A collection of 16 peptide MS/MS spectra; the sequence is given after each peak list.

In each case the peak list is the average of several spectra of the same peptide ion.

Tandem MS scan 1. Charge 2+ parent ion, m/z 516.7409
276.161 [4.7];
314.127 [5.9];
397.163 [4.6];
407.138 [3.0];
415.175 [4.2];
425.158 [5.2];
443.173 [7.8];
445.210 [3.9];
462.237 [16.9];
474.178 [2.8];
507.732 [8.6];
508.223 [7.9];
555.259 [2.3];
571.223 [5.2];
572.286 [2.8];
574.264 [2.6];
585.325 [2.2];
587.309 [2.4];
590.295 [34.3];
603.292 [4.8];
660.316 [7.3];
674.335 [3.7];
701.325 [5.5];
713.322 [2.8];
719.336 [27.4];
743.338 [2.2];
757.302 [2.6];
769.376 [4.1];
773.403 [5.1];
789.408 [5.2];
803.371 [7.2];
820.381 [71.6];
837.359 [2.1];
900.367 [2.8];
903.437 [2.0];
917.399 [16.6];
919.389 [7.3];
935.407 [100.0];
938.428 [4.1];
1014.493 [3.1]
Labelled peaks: 276.161 -> y2 +TR, 462.237 -> y3 +W, 590.295 -> y4 +Q, 719.336 -> y5 +E, 820.381 -> y6 +T, 935.407 -> y7 +D, 314.127 -> b3 +PDT, 443.173 -> b4 +E, 571.223 -> b5 +Q, 757.302 -> b6 +W, 445.210 -> y3-NH3, 572.286 -> y4-H2O, 701.325 -> y5-H2O, 917.399 -> y7-H2O, 425.158 -> b4-H2O, 415.175 -> a4, 507.732 -> precursor-H2O++, 508.223 -> precursor-NH3++, 474.178 -> internal-DTEQ
Candidate: PDTEQWTR
Conf.: 99%

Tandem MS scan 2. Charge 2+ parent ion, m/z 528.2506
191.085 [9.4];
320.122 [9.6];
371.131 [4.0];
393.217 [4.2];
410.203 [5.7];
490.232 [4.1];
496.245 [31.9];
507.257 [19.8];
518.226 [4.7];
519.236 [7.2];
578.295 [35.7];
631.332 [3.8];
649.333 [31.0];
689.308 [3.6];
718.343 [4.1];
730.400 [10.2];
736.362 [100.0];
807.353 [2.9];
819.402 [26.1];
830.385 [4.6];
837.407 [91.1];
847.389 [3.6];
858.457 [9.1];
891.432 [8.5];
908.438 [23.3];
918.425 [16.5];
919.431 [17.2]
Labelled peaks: 393.217 -> y3 +FAR, 507.257 -> y4 +N, 578.295 -> y5 +A, 649.333 -> y6 +A, 736.362 -> y7 +S, 837.407 -> y8 +T, 908.438 -> y9 +A, 320.122 -> b3 +M(ox)AT, 490.232 -> y4-NH3, 819.402 -> y8-H2O, 410.203 -> y8-H2O++, 191.085 -> a2, 496.245 -> precursor-CH4SO++, 519.236 -> precursor-H2O++
Candidate: M(ox)ATSAANFAR
Conf.: 99%

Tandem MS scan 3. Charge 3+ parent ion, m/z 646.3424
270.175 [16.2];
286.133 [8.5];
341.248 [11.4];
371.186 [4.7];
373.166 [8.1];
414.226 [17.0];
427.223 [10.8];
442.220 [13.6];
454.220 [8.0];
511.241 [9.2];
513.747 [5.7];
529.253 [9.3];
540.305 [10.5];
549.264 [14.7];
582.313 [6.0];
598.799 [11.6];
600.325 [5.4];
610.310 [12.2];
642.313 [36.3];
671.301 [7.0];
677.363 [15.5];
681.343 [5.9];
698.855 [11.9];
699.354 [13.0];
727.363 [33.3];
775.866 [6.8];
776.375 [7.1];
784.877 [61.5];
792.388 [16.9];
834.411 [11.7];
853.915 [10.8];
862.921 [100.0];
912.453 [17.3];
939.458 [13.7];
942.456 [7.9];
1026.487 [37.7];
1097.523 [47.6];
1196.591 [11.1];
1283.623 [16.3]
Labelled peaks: 427.223 -> y4, 540.305 -> y5 +L, 677.363 -> y6 +H, 792.388 -> y7 +D, 939.458 -> y8 +F, 1026.487 -> y9 +S, 513.747 -> y9++, 1097.523 -> y10 +A, 549.264 -> y10++, 1196.591 -> y11 +V, 598.799 -> y11++, 1283.623 -> y12 +S, 642.313 -> y12++, 698.855 -> y13++ +L, 727.363 -> y14++ +G, 784.877 -> y15++ +D, 834.411 -> y16++ +V, 862.921 -> y17++ +G, 912.453 -> y18++ +V, 270.175 -> b3 +LVG, 775.866 -> y15-H2O++, 853.915 -> y17-H2O++, 286.133 -> internal-DGL, 371.186 -> internal-VGVD, 373.166 -> internal-DGLS, 699.354 -> y13++ iso1, 776.375 -> y15-H2O++ iso1
Candidate: LVGVDGLSVASFDHLISAH
Conf.: 99%

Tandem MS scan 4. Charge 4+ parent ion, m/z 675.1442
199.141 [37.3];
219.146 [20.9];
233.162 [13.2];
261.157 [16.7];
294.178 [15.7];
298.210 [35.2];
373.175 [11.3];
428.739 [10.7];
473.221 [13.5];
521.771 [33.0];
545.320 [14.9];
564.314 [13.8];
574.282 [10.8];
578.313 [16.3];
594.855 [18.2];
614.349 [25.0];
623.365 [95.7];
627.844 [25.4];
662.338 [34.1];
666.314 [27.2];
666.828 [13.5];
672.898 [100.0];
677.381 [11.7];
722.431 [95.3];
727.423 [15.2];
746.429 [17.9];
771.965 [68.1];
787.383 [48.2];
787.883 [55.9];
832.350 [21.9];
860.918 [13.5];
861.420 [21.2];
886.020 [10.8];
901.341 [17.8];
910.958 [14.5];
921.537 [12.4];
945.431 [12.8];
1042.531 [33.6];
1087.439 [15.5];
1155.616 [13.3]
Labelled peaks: 294.178 -> y2 +FK, 722.431 -> y6, 545.320 -> y10++, 594.855 -> y11++ +V, 623.365 -> y12++ +G, 672.898 -> y13++ +V, 771.965 -> y15++ +VV, 886.020 -> y17++ +DI, 921.537 -> y18++ +A, 614.349 -> b6, 727.423 -> b7 +L, 428.739 -> b8++ +E, 1042.531 -> b10 +AD, 521.771 -> b10++, 1155.616 -> b11 +I, 578.313 -> b11++, 627.844 -> b12++ +V, 677.381 -> b13++ +V, 199.141 -> internal-VV, 233.162 -> internal-LF-CO, 261.157 -> internal-LF, 298.210 -> internal-VVV
Candidate: LKDGTVLEADIVVVGVGGRPLTTLFK
Conf.: 99%

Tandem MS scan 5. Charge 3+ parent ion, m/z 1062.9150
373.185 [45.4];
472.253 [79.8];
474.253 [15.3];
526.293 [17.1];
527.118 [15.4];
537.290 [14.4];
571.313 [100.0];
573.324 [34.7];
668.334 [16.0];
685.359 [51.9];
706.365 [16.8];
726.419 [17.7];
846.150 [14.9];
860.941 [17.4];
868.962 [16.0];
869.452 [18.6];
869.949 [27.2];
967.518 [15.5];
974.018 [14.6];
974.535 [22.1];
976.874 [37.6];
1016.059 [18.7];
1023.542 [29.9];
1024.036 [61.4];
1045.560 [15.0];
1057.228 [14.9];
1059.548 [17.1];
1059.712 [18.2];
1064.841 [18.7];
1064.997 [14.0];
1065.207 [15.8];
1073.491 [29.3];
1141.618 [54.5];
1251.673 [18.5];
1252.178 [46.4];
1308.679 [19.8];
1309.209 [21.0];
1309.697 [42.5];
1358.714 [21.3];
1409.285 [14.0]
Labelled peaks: 1141.618 -> y13, 1251.673 -> y26++, 1308.679 -> y27++ +N, 373.185 -> b3 +MQI, 472.253 -> b4 +V, 571.313 -> b5 +V, 685.359 -> b6 +N, 706.365 -> b13++, 974.018 -> b18++, 1023.542 -> b19++ +V, 668.334 -> b6-NH3, 1057.228 -> precursor-NH3+++, 974.535 -> b18++ iso1, 1024.036 -> b19++ iso1, 1252.178 -> y26++ iso1
Candidate: MQIVVNPDGTVTRPEVPLVPASAVAAGGVVSR
Conf.: 90%

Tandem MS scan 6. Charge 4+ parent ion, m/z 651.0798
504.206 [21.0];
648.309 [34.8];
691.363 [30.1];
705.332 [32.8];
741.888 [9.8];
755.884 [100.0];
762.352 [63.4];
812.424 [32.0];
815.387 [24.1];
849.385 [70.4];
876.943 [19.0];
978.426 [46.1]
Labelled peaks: 648.309 -> y6, 705.332 -> y7 +G, 762.352 -> y8 +G, 849.385 -> y9 +S, 978.426 -> y10 +E, 504.206 -> b4, 815.387 -> b7 +PTL, 691.363 -> b12++, 755.884 -> b13++ +E, 812.424 -> b14++ +I, 876.943 -> b15++ +E
Candidate: MKEDPTLKPILDEIESGGPAAMMK
Conf.: 90%

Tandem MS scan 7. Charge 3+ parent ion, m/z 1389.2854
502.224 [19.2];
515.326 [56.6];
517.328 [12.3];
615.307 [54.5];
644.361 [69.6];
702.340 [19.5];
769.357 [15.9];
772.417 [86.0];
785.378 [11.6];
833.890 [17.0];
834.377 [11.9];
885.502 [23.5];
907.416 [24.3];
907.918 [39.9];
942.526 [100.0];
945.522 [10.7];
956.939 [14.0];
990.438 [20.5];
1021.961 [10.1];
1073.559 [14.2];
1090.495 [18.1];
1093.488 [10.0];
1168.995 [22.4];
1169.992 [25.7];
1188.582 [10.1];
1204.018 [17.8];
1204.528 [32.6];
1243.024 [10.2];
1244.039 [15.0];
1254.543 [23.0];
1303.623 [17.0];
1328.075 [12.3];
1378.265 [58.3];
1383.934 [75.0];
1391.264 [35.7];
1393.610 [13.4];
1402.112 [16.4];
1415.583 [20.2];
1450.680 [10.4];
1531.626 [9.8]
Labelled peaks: 515.326 -> y4, 644.361 -> y5 +E, 772.417 -> y6 +Q, 885.502 -> y7 +L, 942.526 -> y8 +G, 1073.559 -> y9 +M, 1188.582 -> y10 +D, 1303.623 -> y11 +D, 1450.680 -> y12 +F, 769.357 -> y13++ +S, 833.890 -> y14++ +E, 907.416 -> y15++ +F, 956.939 -> y16++ +V, 1204.018 -> y20++, 1254.543 -> y21++ +T, 1328.075 -> y22++ +F, 907.918 -> y15++ iso1, 1204.528 -> y20++ iso1
Candidate: M(ox)QELLSTGETEEFFTSYDEVFESFDDMGLQENLLR
Conf.: 85%
Not ruled out: MQELLSTGETEEFFTSYDEVFESFDDM(ox)GLQENLLR (confidence 5%)
Same sequence; the site is what is uncertain.

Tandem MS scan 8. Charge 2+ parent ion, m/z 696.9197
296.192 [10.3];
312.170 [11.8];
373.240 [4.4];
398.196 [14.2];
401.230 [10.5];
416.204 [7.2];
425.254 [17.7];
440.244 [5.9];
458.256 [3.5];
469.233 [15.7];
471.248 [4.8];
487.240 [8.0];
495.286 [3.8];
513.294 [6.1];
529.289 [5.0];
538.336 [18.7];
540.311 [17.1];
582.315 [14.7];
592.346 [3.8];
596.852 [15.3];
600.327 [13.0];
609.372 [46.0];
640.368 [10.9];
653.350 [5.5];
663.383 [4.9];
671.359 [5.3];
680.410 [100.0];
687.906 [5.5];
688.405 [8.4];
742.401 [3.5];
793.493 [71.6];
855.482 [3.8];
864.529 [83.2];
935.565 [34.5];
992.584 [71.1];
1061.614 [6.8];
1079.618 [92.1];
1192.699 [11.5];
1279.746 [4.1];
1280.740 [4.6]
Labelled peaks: 312.170 -> y2 +HR, 425.254 -> y3 +L, 538.336 -> y4 +L, 609.372 -> y5 +A, 680.410 -> y6 +A, 793.493 -> y7 +L, 864.529 -> y8 +A, 935.565 -> y9 +A, 992.584 -> y10 +G, 1079.618 -> y11 +S, 540.311 -> y11++, 1192.699 -> y12 +I, 596.852 -> y12++, 640.368 -> y13++ +S, 401.230 -> b4, 458.256 -> b5 +G, 529.289 -> b6 +A, 600.327 -> b7 +A, 855.482 -> b10 +LAA, 592.346 -> y5-NH3, 663.383 -> y6-NH3, 1061.614 -> y11-H2O, 296.192 -> b3-H2O, 440.244 -> b5-H2O, 582.315 -> b7-H2O, 373.240 -> a4, 687.906 -> precursor-H2O++, 688.405 -> precursor-H2O++ iso1
Candidate: LSISGAALAALLHR
Conf.: 99%

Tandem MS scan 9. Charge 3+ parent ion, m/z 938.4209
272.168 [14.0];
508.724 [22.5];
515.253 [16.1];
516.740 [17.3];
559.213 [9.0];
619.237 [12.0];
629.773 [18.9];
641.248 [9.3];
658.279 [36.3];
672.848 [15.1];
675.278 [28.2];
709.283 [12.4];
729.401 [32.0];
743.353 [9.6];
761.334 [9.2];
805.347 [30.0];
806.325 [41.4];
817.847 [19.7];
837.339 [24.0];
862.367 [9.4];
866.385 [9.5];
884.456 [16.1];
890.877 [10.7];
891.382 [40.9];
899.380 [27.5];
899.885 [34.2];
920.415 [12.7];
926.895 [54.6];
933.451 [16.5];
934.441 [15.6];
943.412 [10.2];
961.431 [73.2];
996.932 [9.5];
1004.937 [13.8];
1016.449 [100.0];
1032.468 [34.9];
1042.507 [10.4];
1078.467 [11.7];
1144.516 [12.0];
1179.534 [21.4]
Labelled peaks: 272.168 -> y2 +PR, 515.253 -> y5 +GGE, 675.278 -> y6 +C(cam), 806.325 -> y7 +M, 1016.449 -> y9 +PI, 508.724 -> y9++, 1144.516 -> y10 +Q, 629.773 -> y11++ +N, 817.847 -> y15++, 891.382 -> y16++ +F, 926.895 -> y17++ +A, 1004.937 -> y19++ +GV, 1078.467 -> y20++ +F, 559.213 -> b5, 658.279 -> b6 +V, 805.347 -> b7 +F, 862.367 -> b8 +G, 961.431 -> b9 +V, 1032.468 -> b10 +A, 1179.534 -> b11 +F, 641.248 -> b6-NH3, 943.412 -> b9-H2O, 933.451 -> a9, 934.441 -> a9 iso1
Candidate: M(ox)APNEVFGVAFN(deam)GGFNQPIMC(cam)GGEPR
Conf.: 85%
Not ruled out: M(ox)APNEVFGVAFNGGFN(deam)QPIMC(cam)GGEPR (confidence 10%)
Same sequence; the site is what is uncertain.

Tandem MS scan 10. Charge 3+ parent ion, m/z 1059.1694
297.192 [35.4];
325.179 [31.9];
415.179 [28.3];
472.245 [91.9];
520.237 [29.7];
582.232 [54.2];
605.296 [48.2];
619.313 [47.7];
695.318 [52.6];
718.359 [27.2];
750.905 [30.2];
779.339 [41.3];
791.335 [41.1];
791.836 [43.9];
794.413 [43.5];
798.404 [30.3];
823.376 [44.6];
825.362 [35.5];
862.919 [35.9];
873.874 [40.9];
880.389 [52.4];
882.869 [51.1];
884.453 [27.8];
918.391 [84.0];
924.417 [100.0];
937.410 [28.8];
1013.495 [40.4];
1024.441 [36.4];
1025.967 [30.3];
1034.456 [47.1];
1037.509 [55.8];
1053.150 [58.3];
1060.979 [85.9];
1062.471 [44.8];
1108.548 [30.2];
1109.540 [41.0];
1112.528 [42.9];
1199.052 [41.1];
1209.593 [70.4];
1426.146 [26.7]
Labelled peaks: 582.232 -> y5, 695.318 -> y6 +L, 823.376 -> y7 +Q, 924.417 -> y8 +T, 1037.509 -> y9 +I, 1108.548 -> y10 +A, 1209.593 -> y11 +T, 605.296 -> y11++, 798.404 -> y15++, 862.919 -> y16++ +E, 1199.052 -> y24++, 1426.146 -> y27++ +FFC(cam), 325.179 -> b4, 472.245 -> b5 +F, 619.313 -> b6 +F, 779.339 -> b7 +C(cam), 880.389 -> b8 +T, 937.410 -> b9 +G, 1024.441 -> b10 +S, 297.192 -> a4, 1053.150 -> precursor-H2O+++, 1109.540 -> y10 iso1
Candidate: PAGVFFC(cam)TGSQGGGQETTALTAITQLTHHGM
Conf.: 99%

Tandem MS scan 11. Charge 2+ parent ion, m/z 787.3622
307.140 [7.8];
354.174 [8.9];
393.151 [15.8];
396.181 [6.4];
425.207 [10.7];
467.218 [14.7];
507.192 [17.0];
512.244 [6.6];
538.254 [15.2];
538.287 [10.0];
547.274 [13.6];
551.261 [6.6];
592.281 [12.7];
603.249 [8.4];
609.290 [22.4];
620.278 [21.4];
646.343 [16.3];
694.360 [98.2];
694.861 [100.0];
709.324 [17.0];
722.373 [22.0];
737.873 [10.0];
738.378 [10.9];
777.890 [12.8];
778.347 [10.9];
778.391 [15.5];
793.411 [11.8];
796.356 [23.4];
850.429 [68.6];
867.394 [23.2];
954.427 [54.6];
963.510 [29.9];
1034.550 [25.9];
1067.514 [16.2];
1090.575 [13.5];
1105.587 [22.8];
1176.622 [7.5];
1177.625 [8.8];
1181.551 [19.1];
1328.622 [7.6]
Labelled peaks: 307.140 -> y2 +C(cam)K, 551.261 -> y4 +MI, 709.324 -> y6 +GT, 796.356 -> y7 +S, 867.394 -> y8 +A, 954.427 -> y9 +S, 1067.514 -> y10 +L, 1181.551 -> y11 +N, 1328.622 -> y12 +F, 393.151 -> b3 +NMF, 507.192 -> b4 +N, 620.278 -> b5 +L, 778.347 -> b7 +SA, 603.249 -> b5-NH3, 592.281 -> a5
Candidate: NMFNLSASGTMIC(cam)K
Conf.: 99%

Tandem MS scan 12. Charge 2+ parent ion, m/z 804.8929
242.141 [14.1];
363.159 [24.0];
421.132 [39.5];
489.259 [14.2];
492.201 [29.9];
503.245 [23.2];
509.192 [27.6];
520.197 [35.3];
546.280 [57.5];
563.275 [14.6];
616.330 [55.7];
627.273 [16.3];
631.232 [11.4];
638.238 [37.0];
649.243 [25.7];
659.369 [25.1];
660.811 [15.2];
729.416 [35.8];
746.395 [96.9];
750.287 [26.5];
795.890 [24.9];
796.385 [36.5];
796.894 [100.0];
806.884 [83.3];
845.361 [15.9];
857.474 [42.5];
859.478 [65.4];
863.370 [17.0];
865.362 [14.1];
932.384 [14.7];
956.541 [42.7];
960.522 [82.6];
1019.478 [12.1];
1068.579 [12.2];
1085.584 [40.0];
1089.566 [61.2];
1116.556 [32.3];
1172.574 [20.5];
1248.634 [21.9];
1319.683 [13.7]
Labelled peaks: 489.259 -> y4, 546.280 -> y5 +G, 659.369 -> y6 +L, 746.395 -> y7 +S, 859.478 -> y8 +L, 960.522 -> y9 +T, 1089.566 -> y10 +E, 421.132 -> b4, 520.197 -> b5 +V, 649.243 -> b6 +E, 750.287 -> b7 +T, 863.370 -> b8 +L, 631.232 -> b6-H2O, 845.361 -> b8-H2O, 932.384 -> b9-H2O, 492.201 -> a5
Candidate: MSSDVETLSLGDLNK
Conf.: 99%

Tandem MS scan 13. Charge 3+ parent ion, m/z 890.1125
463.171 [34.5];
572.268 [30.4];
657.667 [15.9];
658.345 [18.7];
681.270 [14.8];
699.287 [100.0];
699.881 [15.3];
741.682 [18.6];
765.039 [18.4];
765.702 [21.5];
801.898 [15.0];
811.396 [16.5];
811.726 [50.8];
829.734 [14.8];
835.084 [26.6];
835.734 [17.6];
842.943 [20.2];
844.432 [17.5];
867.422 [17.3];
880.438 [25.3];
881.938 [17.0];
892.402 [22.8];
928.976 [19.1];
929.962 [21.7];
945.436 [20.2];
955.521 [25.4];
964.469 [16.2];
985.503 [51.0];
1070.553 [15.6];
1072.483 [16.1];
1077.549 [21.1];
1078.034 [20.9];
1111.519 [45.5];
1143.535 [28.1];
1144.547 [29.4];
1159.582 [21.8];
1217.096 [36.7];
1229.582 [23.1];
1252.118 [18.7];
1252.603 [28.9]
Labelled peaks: 699.287 -> y6, 1229.582 -> y23++, 842.943 -> b16++, 928.976 -> b18++ +GD, 985.503 -> b19++ +L, 1077.549 -> b21++ +PS, 1252.118 -> b24++ +YDA, 681.270 -> y6-H2O, 463.171 -> internal-PSYD, 1078.034 -> b21++ iso1, 1252.603 -> b24++ iso1
Candidate: PLPAVLVLHGHYAGC(cam)VGDLPSYDAF
Conf.: 90%

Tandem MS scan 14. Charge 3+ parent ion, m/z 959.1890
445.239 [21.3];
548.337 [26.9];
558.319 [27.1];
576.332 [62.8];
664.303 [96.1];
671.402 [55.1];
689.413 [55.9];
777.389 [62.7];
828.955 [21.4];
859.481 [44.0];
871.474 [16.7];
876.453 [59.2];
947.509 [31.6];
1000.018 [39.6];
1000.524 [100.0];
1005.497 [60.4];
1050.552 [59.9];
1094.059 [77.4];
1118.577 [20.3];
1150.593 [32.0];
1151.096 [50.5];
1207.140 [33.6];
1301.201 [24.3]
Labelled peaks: 664.303 -> y5, 777.389 -> y6 +L, 876.453 -> y7 +V, 1005.497 -> y8 +E, 1118.577 -> y9 +L, 1000.018 -> y18++, 1050.552 -> y19++ +T, 1094.059 -> y20++ +S, 1150.593 -> y21++ +L, 1207.140 -> y22++ +L, 576.332 -> b5, 689.413 -> b6 +L, 828.955 -> b16++, 445.239 -> b4-H2O, 558.319 -> b5-H2O, 671.402 -> b6-H2O, 859.481 -> b8-H2O, 1301.201 -> b24-H2O++, 548.337 -> a5, 1151.096 -> y21++ iso1
Candidate: LYSVLLSTPLKPGDATTLEVLYMLTH
Conf.: 90%

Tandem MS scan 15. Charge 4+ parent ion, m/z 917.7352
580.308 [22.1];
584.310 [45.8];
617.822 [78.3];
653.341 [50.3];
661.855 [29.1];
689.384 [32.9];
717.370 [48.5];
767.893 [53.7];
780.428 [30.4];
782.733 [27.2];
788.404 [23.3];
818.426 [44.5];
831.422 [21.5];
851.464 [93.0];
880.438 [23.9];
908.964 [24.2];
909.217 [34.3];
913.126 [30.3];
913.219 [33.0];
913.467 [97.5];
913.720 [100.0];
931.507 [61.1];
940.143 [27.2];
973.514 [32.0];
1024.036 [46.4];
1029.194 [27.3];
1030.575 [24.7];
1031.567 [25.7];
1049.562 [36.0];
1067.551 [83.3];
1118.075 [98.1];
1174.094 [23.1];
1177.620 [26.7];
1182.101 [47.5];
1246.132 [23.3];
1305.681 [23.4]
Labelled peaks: 689.384 -> y6, 818.426 -> y7 +E, 931.507 -> y8 +I, 1030.575 -> y9 +V, 973.514 -> y17++, 1024.036 -> y18++ +T, 1067.551 -> y19++ +S, 1118.075 -> y20++ +T, 1182.101 -> y21++ +Q, 788.404 -> y21+++, 1246.132 -> y23++ +GA, 584.310 -> b5, 780.428 -> b7 +PV, 851.464 -> b8 +A, 1049.562 -> b10 +PT, 1177.620 -> b11 +Q, 617.822 -> b12++ +G, 1305.681 -> b13 +A, 653.341 -> b13++, 717.370 -> b14++ +Q, 767.893 -> b15++ +T, 913.126 -> b26+++, 580.308 -> b11-H2O++, 913.219 -> precursor-H2O++++, 913.467 -> precursor-NH3++++, 913.720 -> precursor-NH3++++ iso1, 1031.567 -> y9 iso1
Candidate: LVSFHPVAPTQGAQTSTSEVHVHNLVIEQSLVSR
Conf.: 90%

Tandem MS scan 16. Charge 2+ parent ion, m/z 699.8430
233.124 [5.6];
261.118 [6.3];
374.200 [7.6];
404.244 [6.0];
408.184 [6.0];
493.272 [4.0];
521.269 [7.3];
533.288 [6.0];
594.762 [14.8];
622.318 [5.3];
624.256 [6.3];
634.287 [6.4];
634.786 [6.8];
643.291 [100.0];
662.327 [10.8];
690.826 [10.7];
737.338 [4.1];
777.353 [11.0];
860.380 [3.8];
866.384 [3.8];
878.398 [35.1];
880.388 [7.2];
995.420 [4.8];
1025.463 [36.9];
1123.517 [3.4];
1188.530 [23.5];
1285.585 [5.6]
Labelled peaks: 404.244 -> y3 +KEK, 533.288 -> y4 +E, 662.327 -> y5 +E, 777.353 -> y6 +D, 878.398 -> y7 +T, 1025.463 -> y8 +F, 1188.530 -> y9 +Y, 594.762 -> y9++, 1285.585 -> y10 +P, 643.291 -> y10++, 374.200 -> b3 +LPY, 521.269 -> b4 +F, 622.318 -> b5 +T, 737.338 -> b6 +D, 866.384 -> b7 +E, 995.420 -> b8 +E, 1123.517 -> b9 +K, 860.380 -> y7-H2O, 634.287 -> y10-H2O++, 634.786 -> y10-NH3++, 493.272 -> a4, 690.826 -> precursor-H2O++, 233.124 -> internal-PY-CO, 261.118 -> internal-PY, 408.184 -> internal-PYF, 624.256 -> internal-PYFTD
Candidate: LPYFTDEEKEK
Conf.: 99%

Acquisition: In terms of species, the sample is from Zea mays. The technique used to fragment the peptides was CID.